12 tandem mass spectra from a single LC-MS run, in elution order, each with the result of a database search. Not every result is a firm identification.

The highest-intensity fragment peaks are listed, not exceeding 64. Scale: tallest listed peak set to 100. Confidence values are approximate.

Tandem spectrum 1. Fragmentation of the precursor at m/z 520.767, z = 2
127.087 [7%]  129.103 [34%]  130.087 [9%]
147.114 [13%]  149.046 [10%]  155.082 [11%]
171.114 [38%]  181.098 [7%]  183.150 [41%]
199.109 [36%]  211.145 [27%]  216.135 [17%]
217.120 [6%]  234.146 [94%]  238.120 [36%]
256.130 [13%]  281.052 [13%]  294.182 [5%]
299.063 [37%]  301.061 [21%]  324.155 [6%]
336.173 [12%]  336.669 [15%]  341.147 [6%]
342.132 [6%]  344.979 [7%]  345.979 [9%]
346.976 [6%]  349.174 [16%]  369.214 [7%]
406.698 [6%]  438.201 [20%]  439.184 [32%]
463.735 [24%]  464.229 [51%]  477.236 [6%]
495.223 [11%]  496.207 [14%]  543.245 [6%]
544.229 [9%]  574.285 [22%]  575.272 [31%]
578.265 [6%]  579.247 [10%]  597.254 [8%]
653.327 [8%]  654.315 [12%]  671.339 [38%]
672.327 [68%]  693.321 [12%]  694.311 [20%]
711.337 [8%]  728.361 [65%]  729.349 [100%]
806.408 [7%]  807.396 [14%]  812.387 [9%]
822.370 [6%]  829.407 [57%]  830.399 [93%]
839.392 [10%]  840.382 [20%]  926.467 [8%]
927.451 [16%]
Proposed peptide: LPTGPPQ(deam)DSK
Conf.: 99%
PTMs: deamidation on Q7 | Elemental formula: C45H73N11O17 | Backbone bonds with an ion: 8 of 9
Assignments:
- y7, 729.35
- y2, 234.15
- y8, 830.40
- y6, 672.33
- y9 2+, 464.23
- a2, 183.15
- PT-CO internal, 171.11
- PTG-H2O internal, 238.12
- PT internal, 199.11
- y1-H2O, 129.10
- PPQ(deam)D internal, 439.18
- y5, 575.27
- b2, 211.15
- y2-H2O, 216.14
- y3, 349.17
- y9, 927.45
- y6 2+, 336.67
- b8, 807.40
- y1, 147.11
- PTG internal, 256.13
- y6-H2O, 654.32
- GP internal, 155.08
- y1-NH3, 130.09
- y8-H2O, 812.39
- y7-H2O, 711.34
- b4, 369.21
- PT-H2O internal, 181.10
- GP-CO internal, 127.09
- y8-H2O 2+, 406.70
- PQ(deam)D internal, 342.13
- y2-NH3, 217.12
- b3-H2O, 294.18

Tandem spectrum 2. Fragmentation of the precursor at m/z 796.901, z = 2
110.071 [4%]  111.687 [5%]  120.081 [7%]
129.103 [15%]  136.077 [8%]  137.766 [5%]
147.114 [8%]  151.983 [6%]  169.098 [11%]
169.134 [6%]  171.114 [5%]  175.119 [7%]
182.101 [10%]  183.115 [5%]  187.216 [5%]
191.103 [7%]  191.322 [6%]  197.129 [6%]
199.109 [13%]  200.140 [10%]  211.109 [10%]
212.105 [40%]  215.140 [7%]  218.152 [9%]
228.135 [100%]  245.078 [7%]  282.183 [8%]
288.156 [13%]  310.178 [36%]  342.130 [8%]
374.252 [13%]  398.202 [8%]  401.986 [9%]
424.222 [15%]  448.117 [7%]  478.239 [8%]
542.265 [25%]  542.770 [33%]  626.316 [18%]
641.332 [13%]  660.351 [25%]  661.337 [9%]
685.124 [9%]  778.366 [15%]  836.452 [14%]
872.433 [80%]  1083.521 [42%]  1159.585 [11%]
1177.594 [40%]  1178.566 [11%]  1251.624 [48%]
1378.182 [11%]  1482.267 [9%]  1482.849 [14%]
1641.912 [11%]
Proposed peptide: INLPAPNPDHVGGYK as its M+1 isotope
Conf.: 90%
PTMs: none | Elemental formula: C72H110N20O21 | Backbone bonds with an ion: 8 of 14
Assignments:
- b2, 228.14
- y8, 872.43
- y12, 1251.62
- y10, 1083.52
- PN internal, 212.11
- y2, 310.18
- y10 2+ iso1, 542.77
- y10 2+, 542.27
- y6, 660.35
- y12 2+, 626.32
- y4, 424.22
- y1-H2O, 129.10
- PA internal, 169.10
- b2-NH3, 211.11
- a2, 200.14
- immonium Y, 136.08
- y1, 147.11
- LPA internal, 282.18
- immonium H, 110.07

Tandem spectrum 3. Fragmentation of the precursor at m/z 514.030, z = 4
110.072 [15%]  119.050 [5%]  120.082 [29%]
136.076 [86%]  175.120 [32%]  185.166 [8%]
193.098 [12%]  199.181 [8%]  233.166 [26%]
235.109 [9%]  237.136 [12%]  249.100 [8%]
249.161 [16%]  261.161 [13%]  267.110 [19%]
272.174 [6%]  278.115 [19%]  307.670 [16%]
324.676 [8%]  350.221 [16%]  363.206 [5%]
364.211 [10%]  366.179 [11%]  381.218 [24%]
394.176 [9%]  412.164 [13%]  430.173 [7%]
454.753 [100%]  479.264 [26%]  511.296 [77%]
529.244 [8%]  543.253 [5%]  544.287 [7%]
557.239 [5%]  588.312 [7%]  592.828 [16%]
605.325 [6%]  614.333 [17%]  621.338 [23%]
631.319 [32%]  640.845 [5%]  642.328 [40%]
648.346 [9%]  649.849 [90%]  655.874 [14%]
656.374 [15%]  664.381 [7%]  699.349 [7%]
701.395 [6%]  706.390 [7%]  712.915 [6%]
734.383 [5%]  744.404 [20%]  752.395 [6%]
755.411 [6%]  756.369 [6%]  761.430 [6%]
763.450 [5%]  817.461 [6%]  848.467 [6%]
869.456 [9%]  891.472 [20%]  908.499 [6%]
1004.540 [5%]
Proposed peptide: IVHEYIGGYIFLSTRER
Conf.: 99%
PTMs: none | Elemental formula: C95H145N25O26 | Backbone bonds with an ion: 11 of 16
Assignments:
- y7 2+, 454.75
- y11 2+, 649.85
- immonium Y, 136.08
- y8 2+, 511.30
- b5, 642.33
- y1, 175.12
- y5-NH3, 631.32
- immonium F, 120.08
- b4, 479.26
- IF-CO internal, 233.17
- y6 2+, 381.22
- y10 2+, 621.34
- y7-NH3, 891.47
- y6-NH3, 744.40
- HE internal, 267.11
- GGY internal, 278.12
- a5, 614.33
- y9 2+, 592.83
- b3, 350.22
- immonium H, 110.07
- HEY-H2O internal, 412.16
- IF internal, 261.16
- VH internal, 237.14
- VHE internal, 366.18
- y5, 648.35
- b8, 869.46
- y5 2+, 324.68
- a2, 185.17
- VHEY internal, 529.24
- HE-H2O internal, 249.10
- y12 2+, 706.39
- HEY internal, 430.17
- y4-NH3, 544.29
- b6, 755.41
- y6, 761.43
- y7, 908.50
- y11-H2O 2+, 640.85

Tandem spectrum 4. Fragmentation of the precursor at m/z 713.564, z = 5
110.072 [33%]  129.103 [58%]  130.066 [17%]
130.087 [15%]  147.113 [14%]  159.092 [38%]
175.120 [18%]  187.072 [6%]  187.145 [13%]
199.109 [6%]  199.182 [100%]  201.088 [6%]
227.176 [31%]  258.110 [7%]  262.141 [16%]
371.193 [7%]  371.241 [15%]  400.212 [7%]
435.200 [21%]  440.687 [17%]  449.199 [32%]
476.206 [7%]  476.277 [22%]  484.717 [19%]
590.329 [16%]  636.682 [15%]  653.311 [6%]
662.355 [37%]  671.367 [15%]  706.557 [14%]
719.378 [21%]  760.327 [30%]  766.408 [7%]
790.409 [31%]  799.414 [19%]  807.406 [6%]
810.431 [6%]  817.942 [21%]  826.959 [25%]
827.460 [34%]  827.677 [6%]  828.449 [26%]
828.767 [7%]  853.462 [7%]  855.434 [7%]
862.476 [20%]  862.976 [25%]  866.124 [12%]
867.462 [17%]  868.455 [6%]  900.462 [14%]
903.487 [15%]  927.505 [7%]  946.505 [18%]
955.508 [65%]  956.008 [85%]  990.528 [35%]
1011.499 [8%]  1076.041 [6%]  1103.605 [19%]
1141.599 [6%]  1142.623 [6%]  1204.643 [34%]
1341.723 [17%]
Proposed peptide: KQDWSDHAIWWEQKRQWLLQTHWTLDK as its M+1 isotope
Conf.: 90%
PTMs: none | Elemental formula: C166H236N46O43 | Backbone bonds with an ion: 11 of 26
Assignments:
- y1-H2O, 129.10
- immonium W, 159.09
- y5, 662.36
- immonium H, 110.07
- b7 2+, 449.20
- b6, 760.33
- y13 2+, 862.98
- y4, 476.28
- b8 2+, 484.72
- y6, 799.41
- b7-NH3 2+, 440.69
- y2, 262.14
- y1-NH3, 130.09
- y1, 147.11
- y7, 900.46
- y8-NH3, 1011.50
- b8-NH3 2+, 476.21
- y6 2+, 400.21
- y9, 1141.60

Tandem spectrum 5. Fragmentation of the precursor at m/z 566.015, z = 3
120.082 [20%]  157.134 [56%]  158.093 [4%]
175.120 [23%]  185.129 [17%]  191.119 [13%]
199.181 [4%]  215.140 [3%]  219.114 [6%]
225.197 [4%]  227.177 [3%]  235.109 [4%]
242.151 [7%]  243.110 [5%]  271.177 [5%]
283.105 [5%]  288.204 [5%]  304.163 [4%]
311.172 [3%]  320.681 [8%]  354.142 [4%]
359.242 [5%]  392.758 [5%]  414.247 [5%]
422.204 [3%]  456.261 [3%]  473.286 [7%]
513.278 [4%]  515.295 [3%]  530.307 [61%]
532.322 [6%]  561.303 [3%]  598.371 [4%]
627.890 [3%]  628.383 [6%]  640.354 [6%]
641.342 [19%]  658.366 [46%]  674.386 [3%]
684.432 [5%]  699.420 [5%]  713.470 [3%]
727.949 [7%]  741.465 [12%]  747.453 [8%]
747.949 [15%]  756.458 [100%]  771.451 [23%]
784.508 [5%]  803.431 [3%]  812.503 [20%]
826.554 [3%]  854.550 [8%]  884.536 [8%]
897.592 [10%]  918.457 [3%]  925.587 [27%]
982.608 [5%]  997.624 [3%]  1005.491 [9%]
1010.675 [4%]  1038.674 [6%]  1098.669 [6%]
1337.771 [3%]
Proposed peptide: ALGSLRTLLLQGNALR
Conf.: 99%
PTMs: none | Elemental formula: C74H134N24O21 | Backbone bonds with an ion: 14 of 15
Assignments:
- y14 2+, 756.46
- y5, 530.31
- a2, 157.13
- y6, 658.37
- b9, 925.59
- y1, 175.12
- y7, 771.45
- b8, 812.50
- y6-NH3, 641.34
- b2, 185.13
- y14-NH3 2+, 747.95
- a9, 897.59
- y14-H2O 2+, 747.45
- y8, 884.54
- y13 2+, 727.95
- y4, 473.29
- b3, 242.15
- b10, 1038.67
- y10, 1098.67
- a8, 784.51
- b7, 699.42
- y12 2+, 684.43
- GNA internal, 243.11
- GSLR internal, 414.25
- y2, 288.20
- y2-NH3, 271.18
- y3, 359.24
- LL-CO internal, 199.18
- y1-NH3, 158.09
- b6, 598.37
- y5-NH3, 513.28
- a10, 1010.68
- b4-H2O, 311.17
- y4-NH3, 456.26
- LL internal, 227.18
- y11 2+, 627.89
- TL internal, 215.14
- y9, 997.62

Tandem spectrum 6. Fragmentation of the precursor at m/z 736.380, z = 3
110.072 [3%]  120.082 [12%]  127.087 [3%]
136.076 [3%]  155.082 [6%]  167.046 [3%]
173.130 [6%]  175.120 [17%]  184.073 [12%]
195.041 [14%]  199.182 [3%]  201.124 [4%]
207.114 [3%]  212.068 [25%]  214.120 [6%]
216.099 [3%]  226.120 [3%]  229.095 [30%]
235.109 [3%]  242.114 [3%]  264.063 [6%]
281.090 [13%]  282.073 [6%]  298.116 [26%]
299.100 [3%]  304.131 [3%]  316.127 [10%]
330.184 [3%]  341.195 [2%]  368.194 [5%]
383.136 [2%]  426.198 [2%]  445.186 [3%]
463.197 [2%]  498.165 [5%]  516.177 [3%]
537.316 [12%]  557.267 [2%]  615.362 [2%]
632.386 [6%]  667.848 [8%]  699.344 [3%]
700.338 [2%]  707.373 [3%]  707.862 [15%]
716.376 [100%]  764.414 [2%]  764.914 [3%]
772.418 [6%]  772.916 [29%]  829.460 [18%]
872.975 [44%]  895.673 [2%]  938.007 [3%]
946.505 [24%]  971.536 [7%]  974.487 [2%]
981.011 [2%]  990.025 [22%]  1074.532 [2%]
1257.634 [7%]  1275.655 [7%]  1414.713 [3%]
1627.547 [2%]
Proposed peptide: NNSFSLLPGSAMGGLETSLRR
Conf.: 90%
PTMs: none | Elemental formula: C93H155N29O31S | Backbone bonds with an ion: 9 of 20
Assignments:
- y14 2+, 716.38
- y17 2+, 872.98
- b2, 229.10
- y15 2+, 772.92
- b3-H2O, 298.12
- b2-NH3, 212.07
- y18 2+, 946.51
- y19 2+, 990.03
- y16 2+, 829.46
- y1, 175.12
- y14-NH3 2+, 707.86
- immonium F, 120.08
- b3, 316.13
- y13 2+, 667.85
- y9-NH3, 971.54
- PG internal, 155.08
- y5, 632.39
- SL-CO internal, 173.13
- SL internal, 201.12
- y14-H2O 2+, 707.37
- PGS internal, 242.11
- PG-CO internal, 127.09
- SF-CO internal, 207.11
- b3-NH3, 299.10
- GSA internal, 216.10
- b4-H2O, 445.19
- SF internal, 235.11
- y14-NH3, 1414.71
- y5-NH3, 615.36
- b4, 463.20

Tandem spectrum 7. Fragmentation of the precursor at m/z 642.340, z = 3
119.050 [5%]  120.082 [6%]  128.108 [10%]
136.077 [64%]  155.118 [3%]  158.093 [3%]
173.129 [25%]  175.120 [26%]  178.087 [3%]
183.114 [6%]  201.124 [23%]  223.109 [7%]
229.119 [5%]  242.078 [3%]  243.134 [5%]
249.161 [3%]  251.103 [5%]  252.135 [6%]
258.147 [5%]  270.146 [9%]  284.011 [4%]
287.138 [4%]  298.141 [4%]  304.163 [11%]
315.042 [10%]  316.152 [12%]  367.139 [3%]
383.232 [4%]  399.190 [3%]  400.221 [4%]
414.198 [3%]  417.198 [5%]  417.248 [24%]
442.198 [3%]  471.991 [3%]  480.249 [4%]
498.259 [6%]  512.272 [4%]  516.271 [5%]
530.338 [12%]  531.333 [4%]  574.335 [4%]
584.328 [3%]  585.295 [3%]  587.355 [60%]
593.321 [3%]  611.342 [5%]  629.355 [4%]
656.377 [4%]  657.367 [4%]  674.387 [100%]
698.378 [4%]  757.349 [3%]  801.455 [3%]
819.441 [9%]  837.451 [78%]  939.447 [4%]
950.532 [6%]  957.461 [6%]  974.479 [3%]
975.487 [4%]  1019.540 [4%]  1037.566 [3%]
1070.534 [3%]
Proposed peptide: VTSLDLSGNSLYSGLLER as its M+1 isotope
Conf.: 85%
PTMs: none | Elemental formula: C83H138N22O30 | Backbone bonds with an ion: 12 of 17
Assignments:
- y6, 674.39
- y7, 837.45
- immonium Y, 136.08
- y5, 587.36
- y1, 175.12
- a2, 173.13
- y3, 417.25
- b2, 201.12
- y4, 530.34
- SLD internal, 316.15
- y2, 304.16
- b3-H2O, 270.15
- y7-H2O, 819.44
- YS-CO internal, 223.11
- b2-H2O, 183.11
- y8, 950.53
- b10-NH3, 957.46
- b5-H2O, 498.26
- YS internal, 251.10
- LSG internal, 258.15
- LD internal, 229.12
- LE internal, 243.13
- TSLD internal, 417.20
- b6-H2O, 611.34
- b5, 516.27
- b7-H2O, 698.38
- y6-H2O, 656.38
- b10 iso1, 975.49
- y2-NH3, 287.14
- b6, 629.36
- SLD-H2O internal, 298.14
- b4-H2O, 383.23
- y6-NH3, 657.37
- y3-NH3, 400.22
- b11-NH3, 1070.53
- y9, 1037.57
- y1-NH3, 158.09
- b10, 974.48

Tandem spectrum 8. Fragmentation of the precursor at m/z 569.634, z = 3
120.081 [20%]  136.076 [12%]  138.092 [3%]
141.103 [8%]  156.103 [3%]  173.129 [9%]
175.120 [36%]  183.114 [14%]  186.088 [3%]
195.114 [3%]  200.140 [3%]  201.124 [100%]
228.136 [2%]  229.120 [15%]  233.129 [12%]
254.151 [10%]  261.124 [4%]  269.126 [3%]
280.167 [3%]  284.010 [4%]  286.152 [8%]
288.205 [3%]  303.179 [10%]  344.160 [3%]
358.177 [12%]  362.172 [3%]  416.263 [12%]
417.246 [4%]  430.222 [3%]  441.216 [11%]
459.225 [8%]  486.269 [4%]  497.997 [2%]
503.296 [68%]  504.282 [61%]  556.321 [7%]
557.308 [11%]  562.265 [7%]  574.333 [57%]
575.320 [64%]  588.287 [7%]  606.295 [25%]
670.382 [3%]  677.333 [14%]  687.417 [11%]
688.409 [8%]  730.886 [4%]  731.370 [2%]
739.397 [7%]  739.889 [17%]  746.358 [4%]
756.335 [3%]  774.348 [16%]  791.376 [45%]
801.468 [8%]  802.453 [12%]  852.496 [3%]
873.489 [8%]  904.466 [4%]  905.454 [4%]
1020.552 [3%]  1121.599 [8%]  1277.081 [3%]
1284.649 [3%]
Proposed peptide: DLPPYTFAN(deam)LASLQR
Conf.: 99%
PTMs: deamidation on N9 | Elemental formula: C78H119N19O24 | Backbone bonds with an ion: 10 of 14
Assignments:
- a2, 201.12
- y4, 503.30
- y5, 574.33
- y1, 175.12
- PPYTF internal, 606.30
- immonium F, 120.08
- y13 2+, 739.89
- b2, 229.12
- PPYTFA internal, 677.33
- PY-CO internal, 233.13
- PPY internal, 358.18
- y3, 416.26
- immonium Y, 136.08
- y6, 687.42
- y5-NH3, 557.31
- y2, 303.18
- y8, 873.49
- y10, 1121.60
- PPYT internal, 459.23
- y2-NH3, 286.15
- y5-H2O, 556.32
- y4-NH3, 486.27
- PY internal, 261.12
- y13-H2O 2+, 730.89
- y9, 1020.55
- PYT-H2O internal, 344.16
- PYT internal, 362.17
- PP internal, 195.11
- y13-NH3 2+, 731.37

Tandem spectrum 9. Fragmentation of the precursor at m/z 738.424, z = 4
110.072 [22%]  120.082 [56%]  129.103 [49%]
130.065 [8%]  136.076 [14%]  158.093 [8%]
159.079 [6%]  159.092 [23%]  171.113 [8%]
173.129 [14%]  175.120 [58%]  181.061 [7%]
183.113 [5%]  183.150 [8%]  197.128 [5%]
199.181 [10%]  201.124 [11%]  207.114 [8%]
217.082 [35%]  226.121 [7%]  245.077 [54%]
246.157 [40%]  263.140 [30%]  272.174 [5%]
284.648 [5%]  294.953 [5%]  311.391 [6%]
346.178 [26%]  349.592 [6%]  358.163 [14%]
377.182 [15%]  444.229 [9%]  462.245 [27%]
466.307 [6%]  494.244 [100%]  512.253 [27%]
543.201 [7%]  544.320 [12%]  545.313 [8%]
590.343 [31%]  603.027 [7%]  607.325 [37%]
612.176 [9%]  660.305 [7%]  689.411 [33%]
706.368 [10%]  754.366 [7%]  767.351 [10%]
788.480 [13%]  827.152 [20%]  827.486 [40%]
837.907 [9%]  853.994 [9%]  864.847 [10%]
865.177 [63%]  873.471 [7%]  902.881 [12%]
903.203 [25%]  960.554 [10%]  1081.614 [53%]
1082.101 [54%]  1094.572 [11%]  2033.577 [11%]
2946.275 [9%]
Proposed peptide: DEILGIANNRLIRIDLAVGDVVKTWR as its M+1 isotope
Conf.: 90%
PTMs: none | Elemental formula: C131H221N39O38 | Backbone bonds with an ion: 9 of 25
Assignments:
- y23 3+ iso1, 865.18
- y1, 175.12
- b2, 245.08
- b20 2+, 1081.61
- y22 3+ iso1, 827.49
- a2, 217.08
- y5, 689.41
- y4, 590.34
- y3, 462.25
- immonium W, 159.09
- y22 3+, 827.15
- b3, 358.16
- y6, 788.48
- y23 3+, 864.85
- b15 2+, 853.99
- y1-NH3, 158.09

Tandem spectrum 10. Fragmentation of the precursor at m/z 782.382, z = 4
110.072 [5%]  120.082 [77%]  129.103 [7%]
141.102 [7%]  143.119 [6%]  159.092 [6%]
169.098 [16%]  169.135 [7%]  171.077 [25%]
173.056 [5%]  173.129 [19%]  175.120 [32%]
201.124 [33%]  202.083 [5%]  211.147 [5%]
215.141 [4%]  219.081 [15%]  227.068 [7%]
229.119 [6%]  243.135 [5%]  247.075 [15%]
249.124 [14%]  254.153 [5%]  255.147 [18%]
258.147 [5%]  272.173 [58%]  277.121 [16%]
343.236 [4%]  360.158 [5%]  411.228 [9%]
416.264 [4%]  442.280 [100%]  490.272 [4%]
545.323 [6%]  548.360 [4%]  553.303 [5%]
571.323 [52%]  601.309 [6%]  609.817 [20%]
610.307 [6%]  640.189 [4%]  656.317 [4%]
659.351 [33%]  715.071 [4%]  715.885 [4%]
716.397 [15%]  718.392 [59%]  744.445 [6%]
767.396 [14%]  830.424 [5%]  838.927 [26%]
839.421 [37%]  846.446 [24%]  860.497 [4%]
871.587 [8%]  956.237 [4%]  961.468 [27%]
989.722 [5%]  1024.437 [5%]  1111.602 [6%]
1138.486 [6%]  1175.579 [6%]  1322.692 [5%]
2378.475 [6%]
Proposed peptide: DMPALEQLDLHSNVLMDIEDGAFEGLPR as its M+1 isotope
Conf.: 90%
PTMs: none | Elemental formula: C135H213N35O46S2 | Backbone bonds with an ion: 9 of 27
Assignments:
- y4, 442.28
- immonium F, 120.08
- y6, 718.39
- y2, 272.17
- y5, 571.32
- b15 2+ iso1, 839.42
- LD-CO internal, 201.12
- y1, 175.12
- y9, 961.47
- b15 2+, 838.93
- y8, 846.45
- y2-NH3, 255.15
- FE internal, 277.12
- PA internal, 169.10
- b2, 247.08
- a2, 219.08
- FE-CO internal, 249.12
- PALE internal, 411.23
- PA-CO internal, 141.10
- LD internal, 229.12
- immonium H, 110.07
- SN internal, 202.08
- DG internal, 173.06
- LP internal, 211.15
- LMD internal, 360.16
- LE internal, 243.14
- LE-CO internal, 215.14

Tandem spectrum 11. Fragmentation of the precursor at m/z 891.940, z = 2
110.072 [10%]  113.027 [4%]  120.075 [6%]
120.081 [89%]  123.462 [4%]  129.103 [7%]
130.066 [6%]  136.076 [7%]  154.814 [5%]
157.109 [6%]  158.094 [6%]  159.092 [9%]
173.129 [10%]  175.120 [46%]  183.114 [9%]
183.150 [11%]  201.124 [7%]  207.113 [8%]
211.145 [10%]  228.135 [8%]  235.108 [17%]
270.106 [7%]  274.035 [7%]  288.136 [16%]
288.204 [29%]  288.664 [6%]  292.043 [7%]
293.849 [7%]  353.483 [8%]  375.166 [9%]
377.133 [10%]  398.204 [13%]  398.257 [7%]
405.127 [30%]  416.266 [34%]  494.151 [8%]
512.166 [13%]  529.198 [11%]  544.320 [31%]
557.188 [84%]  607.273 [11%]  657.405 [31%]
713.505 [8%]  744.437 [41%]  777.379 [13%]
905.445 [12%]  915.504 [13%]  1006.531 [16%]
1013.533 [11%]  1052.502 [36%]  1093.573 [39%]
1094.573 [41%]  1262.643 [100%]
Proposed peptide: N(deam)SLTC(cam)ISDFSLQQLR
Conf.: 95%
PTMs: deamidation on N1 and carbamidomethylation on C5 | Elemental formula: C75H123N21O27S | Backbone bonds with an ion: 8 of 14
Assignments:
- immonium F, 120.08
- y1, 175.12
- y9 iso1, 1094.57
- y6, 744.44
- y9, 1093.57
- y3, 416.27
- y5, 657.41
- y4, 544.32
- y2, 288.20
- y8, 1006.53
- y1-H2O, 157.11
- y1-NH3, 158.09

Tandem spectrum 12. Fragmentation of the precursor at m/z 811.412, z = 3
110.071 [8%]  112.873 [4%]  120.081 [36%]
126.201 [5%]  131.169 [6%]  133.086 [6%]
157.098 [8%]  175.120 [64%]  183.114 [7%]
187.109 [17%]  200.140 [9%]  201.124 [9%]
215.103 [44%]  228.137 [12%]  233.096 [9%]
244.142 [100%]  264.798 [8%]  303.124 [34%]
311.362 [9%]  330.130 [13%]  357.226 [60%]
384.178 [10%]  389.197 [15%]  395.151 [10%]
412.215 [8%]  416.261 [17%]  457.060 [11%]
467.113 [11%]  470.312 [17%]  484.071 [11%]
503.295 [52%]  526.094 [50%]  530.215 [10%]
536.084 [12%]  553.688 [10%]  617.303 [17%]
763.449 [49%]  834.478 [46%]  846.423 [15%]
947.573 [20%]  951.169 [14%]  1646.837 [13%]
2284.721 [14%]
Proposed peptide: TMADSSYTSEVQAILAFLSLQR as its M+1 isotope
Conf.: 80%
Could also be: TMADSSYTSEVQ(deam)AILAFLSLQR (confidence 10%)
Either deamidation, or the instrument picked a heavier isotope.
Assignments (first sequence):
- y1, 175.12
- y4, 503.30
- y6, 763.45
- y7, 834.48
- immonium F, 120.08
- y8, 947.57
- y3, 416.26
- b2, 233.10

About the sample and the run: Sample species: Homo sapiens. The digestion used trypsin. Fragmentation by HCD.